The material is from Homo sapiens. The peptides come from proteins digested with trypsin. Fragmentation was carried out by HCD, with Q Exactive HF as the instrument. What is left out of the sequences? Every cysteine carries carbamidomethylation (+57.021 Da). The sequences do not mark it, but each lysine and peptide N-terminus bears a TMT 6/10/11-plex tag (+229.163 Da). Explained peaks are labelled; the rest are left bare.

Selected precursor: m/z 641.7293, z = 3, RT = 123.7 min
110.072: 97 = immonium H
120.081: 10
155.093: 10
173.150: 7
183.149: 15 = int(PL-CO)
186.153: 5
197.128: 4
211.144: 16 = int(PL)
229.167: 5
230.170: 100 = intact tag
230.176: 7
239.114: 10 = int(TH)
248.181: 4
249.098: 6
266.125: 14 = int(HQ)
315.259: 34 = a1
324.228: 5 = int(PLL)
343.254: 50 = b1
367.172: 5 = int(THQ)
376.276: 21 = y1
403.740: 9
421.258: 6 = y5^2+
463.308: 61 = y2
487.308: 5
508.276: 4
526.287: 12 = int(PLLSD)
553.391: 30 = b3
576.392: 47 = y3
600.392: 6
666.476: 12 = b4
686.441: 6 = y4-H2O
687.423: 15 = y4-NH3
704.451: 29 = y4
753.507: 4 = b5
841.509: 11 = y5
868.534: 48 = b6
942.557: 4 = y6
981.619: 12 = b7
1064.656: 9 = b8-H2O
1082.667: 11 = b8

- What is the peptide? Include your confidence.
  IPLLSDLTHQISK
Conf.: 99%